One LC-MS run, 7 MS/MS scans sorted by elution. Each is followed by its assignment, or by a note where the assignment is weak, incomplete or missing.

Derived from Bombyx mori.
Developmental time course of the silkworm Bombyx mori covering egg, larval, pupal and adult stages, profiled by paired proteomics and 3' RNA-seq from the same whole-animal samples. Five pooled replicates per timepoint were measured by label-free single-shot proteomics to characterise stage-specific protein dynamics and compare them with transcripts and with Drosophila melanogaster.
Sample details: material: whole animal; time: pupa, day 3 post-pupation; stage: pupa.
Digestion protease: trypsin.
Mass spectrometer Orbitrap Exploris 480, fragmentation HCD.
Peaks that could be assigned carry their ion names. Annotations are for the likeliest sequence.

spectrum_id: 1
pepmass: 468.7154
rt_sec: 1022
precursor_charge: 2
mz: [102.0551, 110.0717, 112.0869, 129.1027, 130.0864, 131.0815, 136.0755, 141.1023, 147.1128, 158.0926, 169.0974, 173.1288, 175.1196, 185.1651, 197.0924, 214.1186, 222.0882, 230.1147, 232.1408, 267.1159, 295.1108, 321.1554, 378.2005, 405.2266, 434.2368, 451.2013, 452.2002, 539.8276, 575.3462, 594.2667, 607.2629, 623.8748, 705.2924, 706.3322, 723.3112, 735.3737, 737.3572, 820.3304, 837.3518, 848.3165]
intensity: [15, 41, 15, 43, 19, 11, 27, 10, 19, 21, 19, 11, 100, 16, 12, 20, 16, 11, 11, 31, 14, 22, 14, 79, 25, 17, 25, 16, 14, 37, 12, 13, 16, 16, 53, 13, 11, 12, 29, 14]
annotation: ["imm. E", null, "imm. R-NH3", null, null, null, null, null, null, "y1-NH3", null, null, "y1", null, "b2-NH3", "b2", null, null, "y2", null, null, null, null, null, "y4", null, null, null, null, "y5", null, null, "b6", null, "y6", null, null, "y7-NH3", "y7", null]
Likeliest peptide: VNEC(+57.02)TTGR, probability 0.99
Modifications: carbamidomethylation on C4 | Measured neutral mass: 935.416 Da | Residues the ladder does not order: none

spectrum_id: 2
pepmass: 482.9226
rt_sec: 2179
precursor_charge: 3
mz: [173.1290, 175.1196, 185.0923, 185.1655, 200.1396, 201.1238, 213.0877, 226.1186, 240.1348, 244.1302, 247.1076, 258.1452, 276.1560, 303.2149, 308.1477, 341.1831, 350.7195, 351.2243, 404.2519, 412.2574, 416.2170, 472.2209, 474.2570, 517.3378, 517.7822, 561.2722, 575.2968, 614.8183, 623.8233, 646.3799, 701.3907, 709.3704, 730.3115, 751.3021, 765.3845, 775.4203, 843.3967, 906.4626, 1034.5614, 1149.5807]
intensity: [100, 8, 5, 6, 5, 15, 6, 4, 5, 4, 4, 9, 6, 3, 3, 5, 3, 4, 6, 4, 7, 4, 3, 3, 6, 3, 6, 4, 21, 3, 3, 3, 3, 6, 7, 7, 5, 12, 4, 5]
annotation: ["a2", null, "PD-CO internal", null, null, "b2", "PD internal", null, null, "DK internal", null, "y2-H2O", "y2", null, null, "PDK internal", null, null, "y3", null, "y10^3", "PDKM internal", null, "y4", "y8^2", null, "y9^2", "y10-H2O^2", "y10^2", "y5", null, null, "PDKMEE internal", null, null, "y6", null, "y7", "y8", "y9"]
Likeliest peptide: TVPDKMEEIKEK, probability 0.99
Modifications: none | Measured neutral mass: 1445.746 Da | Residues the ladder does not order: T1-V2, E11-K12

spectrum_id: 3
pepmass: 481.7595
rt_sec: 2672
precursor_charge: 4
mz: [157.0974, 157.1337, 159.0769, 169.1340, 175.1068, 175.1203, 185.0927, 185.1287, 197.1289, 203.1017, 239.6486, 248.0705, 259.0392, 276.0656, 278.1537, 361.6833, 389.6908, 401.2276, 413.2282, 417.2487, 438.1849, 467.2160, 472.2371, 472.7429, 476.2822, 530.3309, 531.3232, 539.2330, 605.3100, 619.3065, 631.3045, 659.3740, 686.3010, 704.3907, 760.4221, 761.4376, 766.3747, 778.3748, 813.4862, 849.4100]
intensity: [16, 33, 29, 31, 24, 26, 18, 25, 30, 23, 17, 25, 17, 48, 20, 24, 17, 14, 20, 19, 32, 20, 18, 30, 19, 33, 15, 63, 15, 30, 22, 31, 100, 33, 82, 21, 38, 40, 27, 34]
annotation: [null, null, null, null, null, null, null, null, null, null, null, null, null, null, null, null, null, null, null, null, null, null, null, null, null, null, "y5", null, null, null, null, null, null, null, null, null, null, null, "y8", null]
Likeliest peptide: KQMVC(+57.02)DVLHPGKPTVSK, probability 0.60; alternatively other, probability 0.40
Measured neutral mass: 1923.009 Da

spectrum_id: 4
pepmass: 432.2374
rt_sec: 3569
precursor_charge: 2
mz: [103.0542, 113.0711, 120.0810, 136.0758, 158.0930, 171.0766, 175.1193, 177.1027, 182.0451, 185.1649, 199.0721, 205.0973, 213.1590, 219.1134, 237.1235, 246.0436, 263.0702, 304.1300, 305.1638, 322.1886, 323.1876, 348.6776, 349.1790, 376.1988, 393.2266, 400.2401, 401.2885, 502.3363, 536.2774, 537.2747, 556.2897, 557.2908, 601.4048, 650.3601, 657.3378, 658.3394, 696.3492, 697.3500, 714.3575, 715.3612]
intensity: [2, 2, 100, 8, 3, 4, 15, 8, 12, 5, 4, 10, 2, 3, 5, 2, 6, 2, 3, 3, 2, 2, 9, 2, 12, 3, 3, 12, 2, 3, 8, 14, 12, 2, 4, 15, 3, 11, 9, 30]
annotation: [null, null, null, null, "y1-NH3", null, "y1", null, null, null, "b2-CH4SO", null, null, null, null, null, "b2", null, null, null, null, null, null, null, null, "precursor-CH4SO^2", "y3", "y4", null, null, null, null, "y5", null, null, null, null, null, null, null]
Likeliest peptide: DM(+15.99)VTLLR, probability 0.90
Modifications: oxidation on M2 | Measured neutral mass: 862.460 Da | Residues the ladder does not order: D1-M2
Likely also present: FGTYAFR, 2+, precursor 431.22. Ions: b2 205.10, y2 322.19, y3 393.23, y4 556.29, y5 657.34, y6 714.36

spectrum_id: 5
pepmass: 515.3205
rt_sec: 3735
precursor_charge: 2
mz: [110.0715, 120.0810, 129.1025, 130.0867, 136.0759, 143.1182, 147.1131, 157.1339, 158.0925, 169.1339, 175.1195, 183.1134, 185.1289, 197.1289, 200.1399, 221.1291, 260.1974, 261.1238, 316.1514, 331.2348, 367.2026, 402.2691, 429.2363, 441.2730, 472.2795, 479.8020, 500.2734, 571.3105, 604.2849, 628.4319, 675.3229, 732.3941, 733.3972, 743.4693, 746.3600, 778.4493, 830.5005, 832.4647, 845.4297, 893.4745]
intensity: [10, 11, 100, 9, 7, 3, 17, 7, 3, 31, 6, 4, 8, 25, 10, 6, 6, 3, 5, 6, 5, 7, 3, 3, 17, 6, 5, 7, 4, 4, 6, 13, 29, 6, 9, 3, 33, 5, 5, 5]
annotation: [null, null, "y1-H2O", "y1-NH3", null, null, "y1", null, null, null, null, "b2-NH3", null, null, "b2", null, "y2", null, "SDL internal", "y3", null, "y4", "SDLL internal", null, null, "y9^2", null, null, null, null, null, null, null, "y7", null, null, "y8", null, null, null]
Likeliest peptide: AKSDLLAALK, probability 0.99
Modifications: none | Measured neutral mass: 1028.626 Da | Residues the ladder does not order: D4-L6
Likely also present: ALVAAGWEGR, 2+, precursor 515.28. Ions: y1 175.12, b2 185.13, y5 604.28, y6 675.32, y7 746.36, y8 845.43

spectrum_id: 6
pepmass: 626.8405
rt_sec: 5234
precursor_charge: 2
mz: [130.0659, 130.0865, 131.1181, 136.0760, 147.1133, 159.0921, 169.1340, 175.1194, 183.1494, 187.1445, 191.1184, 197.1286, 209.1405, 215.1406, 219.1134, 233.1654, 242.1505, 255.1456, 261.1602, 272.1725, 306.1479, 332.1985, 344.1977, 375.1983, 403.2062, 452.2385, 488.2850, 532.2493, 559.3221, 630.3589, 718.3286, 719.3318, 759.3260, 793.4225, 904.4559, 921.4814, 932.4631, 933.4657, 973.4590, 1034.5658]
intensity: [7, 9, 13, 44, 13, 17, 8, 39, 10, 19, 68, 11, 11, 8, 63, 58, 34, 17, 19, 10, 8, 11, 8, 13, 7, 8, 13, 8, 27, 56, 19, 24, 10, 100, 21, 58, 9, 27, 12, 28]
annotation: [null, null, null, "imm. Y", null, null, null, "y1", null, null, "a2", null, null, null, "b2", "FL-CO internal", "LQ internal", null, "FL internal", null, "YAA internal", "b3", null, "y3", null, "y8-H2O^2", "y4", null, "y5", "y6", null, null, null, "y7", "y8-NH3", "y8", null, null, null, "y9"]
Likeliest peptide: AFLQYAALAER, probability 0.99
Modifications: none | Measured neutral mass: 1251.666 Da | Residues the ladder does not order: A1-F2, A9-E10

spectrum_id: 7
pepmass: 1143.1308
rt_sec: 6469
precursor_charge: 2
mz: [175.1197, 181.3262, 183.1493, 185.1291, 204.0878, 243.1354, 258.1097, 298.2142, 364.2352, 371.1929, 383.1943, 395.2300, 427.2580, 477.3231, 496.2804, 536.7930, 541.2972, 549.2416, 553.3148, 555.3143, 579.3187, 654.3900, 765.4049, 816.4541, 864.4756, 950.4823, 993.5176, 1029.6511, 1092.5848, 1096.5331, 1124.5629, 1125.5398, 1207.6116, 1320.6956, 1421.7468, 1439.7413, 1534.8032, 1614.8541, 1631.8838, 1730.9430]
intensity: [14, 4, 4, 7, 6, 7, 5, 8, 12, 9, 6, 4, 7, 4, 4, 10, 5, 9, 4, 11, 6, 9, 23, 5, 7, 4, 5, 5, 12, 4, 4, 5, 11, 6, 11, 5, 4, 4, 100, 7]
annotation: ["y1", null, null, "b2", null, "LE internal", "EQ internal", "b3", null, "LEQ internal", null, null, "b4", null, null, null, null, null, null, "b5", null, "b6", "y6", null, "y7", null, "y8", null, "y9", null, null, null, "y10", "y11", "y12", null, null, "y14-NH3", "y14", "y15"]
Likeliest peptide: ALLEQVPITIDVEVPNELHR, probability 0.99
Modifications: none | Protein: K Homology domain-containing protein (A0A8R2QUL6) | Organism: Bombyx mori | Measured neutral mass: 2284.247 Da | Residues the ladder does not order: A1-L2, P7-I8, P15-H19